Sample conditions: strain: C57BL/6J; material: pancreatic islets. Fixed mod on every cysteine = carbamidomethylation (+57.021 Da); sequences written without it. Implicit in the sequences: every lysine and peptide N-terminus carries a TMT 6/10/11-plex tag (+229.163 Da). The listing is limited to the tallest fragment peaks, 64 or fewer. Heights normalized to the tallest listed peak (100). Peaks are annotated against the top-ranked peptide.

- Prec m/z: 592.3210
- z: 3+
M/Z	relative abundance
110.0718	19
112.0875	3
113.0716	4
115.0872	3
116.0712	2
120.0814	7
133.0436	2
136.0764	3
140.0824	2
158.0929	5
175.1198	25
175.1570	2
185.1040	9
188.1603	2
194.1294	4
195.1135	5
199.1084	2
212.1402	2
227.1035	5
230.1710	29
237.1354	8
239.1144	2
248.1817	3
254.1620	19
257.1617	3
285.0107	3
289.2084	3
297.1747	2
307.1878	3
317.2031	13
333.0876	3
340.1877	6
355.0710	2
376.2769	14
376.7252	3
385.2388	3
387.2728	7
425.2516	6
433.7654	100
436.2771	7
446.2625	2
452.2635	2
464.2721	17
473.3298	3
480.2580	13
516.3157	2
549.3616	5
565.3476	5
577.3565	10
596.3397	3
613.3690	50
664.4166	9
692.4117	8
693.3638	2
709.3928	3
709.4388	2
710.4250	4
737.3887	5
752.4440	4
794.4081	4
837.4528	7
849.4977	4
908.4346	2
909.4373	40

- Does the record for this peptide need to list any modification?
  None to report.

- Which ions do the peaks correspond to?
  175.1198 [y1], 387.2728 [y3], 516.3157 [y4], 613.3690 [y5], 307.1878 [y5^2+], 385.2388 [y6^2+], 433.7654 [y7^2+], 317.2031 [b1], 464.2721 [b2], 577.3565 [b3], 737.3887 [b4], 794.4081 [b5], 909.4373 [b6], 158.0929 [y1-NH3], 257.1617 [y2-NH3], 596.3397 [y5-NH3], 752.4440 [y6-NH3], 376.7252 [y6-NH3^2+], 849.4977 [y7-NH3], 425.2516 [y7-NH3^2+], 446.2625 [b2-H2O], 289.2084 [a1], 436.2771 [a2], 549.3616 [a3], 709.3928 [a4], 199.1084 [internal PE-CO], 227.1035 [internal PE], 254.1620 [internal PR], 333.0876 [internal CGD], 340.1877 [internal PEL], 480.2580 [internal PRPE], 692.4117 [internal PRPELV], 112.0875 [Imm-R-NH3], 120.0814 [Imm-F], 133.0436 [Imm-C(cam)], 230.1710 [intact tag]

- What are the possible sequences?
    SFLCGDPRPELVR - 99%

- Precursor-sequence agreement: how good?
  +0.7 ppm, based on a calculated m/z of 592.3206.

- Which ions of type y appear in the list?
  y1, y3, y4, y5, y6 and y7.

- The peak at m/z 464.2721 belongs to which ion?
  m/z 464.2721 is b2: the first 2 residues (SF), charge 1+.

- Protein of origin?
  Solute carrier family 15 member 4 (Slc15a4, Q91W98), residues 123 to 135.